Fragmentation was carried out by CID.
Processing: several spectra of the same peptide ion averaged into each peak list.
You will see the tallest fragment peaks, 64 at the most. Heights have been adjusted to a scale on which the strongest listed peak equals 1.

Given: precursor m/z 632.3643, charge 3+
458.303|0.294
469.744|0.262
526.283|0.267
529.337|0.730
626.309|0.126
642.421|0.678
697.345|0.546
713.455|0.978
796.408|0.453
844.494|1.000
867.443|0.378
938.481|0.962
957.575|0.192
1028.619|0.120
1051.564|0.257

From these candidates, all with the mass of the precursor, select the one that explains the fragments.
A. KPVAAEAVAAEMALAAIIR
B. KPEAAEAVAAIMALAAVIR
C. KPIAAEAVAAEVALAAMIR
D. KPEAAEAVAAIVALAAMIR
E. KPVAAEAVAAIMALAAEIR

B, peptide KPEAAEAVAAIMALAAVIR.

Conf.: 99%
Identified fragments: 458.303: y4 | 469.744: b10²⁺ | 526.283: b11²⁺ | 529.337: y5 | 626.309: b6 | 642.421: y6 | 697.345: b7 | 713.455: y7 | 796.408: b8 | 844.494: y8 | 867.443: b9 | 938.481: b10 | 957.575: y9 | 1028.619: y10 | 1051.564: b11